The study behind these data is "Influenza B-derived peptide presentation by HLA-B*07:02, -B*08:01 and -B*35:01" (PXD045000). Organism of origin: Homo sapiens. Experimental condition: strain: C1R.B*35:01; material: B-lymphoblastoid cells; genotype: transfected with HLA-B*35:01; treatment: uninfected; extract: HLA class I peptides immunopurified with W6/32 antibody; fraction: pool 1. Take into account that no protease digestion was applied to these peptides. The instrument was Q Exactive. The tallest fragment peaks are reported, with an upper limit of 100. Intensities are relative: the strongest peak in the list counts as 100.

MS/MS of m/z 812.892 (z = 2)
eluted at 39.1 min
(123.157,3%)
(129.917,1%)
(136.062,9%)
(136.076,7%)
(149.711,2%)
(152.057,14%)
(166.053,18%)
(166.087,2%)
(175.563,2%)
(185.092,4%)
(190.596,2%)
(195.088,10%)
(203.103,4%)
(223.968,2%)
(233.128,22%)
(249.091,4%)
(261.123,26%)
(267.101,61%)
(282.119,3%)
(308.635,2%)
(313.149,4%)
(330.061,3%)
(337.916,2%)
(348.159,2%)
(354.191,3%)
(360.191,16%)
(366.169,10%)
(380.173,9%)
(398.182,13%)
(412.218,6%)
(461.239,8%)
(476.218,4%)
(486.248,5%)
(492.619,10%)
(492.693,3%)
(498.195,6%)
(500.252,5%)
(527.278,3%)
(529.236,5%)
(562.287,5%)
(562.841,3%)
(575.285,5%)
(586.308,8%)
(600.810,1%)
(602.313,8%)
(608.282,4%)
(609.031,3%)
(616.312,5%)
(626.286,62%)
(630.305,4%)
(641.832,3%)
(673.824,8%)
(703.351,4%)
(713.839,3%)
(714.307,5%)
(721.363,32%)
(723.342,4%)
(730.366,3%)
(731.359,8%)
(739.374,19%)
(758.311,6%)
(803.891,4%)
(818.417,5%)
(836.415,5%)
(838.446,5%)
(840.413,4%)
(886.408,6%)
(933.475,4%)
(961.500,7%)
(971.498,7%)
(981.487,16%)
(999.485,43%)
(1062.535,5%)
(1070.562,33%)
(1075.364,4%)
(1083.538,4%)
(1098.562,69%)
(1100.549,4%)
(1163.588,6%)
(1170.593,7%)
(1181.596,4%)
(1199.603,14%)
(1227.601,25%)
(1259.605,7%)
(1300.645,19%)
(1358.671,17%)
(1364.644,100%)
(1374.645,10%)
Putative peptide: YPHGSTDKLPYVTM(ox) (0.99)
PTMs: oxidation on M14; Chemical formula: C73H109N17O23S; Cleavages seen: 11 of 13; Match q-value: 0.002; Order not fixed by the main ion series: G4-S5, T6-D7
Assigned peaks:
Y immonium	136.076
y(1)	166.053
internal HG	195.088
y(2)-64	203.103
a(2)	233.128
y(2)-18	249.091
b(2)	261.123
y(2)	267.101
internal HGS	282.119
y(3)-18	348.159
internal PYV	360.191
y(3)	366.169
b(3)-18	380.173
b(3)	398.182
internal PYVT	461.239
b(9)^2+	500.252
y(4)	529.236
y(5)-64	562.287
y(5)-18	608.282
y(5)	626.286
b(11)^2+	630.305
y(12)-18^2+	673.824
y(6)-18	721.363
b(13)^2+	730.366
y(13)^2+	731.359
y(6)	739.374
b(7)	758.311
precursor-18^2+	803.891
b(8)	886.408
a(9)	971.498
b(9)-18	981.487
b(9)	999.485
y(9)	1083.538
y(11)-64	1163.588
y(11)	1227.601
b(11)	1259.605
y(12)-64	1300.645
b(12)	1358.671
y(12)	1364.644